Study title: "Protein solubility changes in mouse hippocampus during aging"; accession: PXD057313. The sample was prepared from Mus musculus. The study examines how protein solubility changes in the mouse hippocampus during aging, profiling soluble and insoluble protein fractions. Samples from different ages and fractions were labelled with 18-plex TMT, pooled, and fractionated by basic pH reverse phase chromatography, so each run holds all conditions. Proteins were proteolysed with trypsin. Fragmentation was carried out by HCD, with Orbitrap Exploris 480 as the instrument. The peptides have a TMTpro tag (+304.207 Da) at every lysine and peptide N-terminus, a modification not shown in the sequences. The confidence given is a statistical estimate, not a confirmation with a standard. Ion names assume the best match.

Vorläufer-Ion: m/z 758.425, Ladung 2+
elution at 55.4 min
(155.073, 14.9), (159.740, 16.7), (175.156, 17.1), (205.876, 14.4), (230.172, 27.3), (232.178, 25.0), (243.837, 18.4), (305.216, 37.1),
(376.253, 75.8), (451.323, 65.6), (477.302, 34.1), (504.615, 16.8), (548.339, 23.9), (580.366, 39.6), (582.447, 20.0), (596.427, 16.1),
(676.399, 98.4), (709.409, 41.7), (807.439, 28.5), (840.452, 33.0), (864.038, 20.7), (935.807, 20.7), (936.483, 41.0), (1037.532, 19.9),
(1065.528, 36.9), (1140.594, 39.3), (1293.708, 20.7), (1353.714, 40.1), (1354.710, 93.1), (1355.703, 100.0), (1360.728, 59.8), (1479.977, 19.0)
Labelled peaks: intact tag (305.216); b1 (376.253); y1 (451.323); b2 (477.302); b3 (548.339); y2 (580.366); b4 (676.399); y3 (709.409); b5 (807.439); y4 (840.452); b6 (936.483); a7 (1037.532); b7 (1065.528); y7 (1140.594)
Leading candidate: ATAQMEEK - very strong
Mods: only the fixed ones; Monoisotopic mass: 1514.8260 Da; Bonds covered: 7 of 7; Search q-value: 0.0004; Protein match: Microtubule-associated serine/threonine-protein kinase 1 (Mast1, Q9R1L5); Residues: 189-196; Measured neutral mass: 1514.835 Da; Order not fixed by the main ion series: none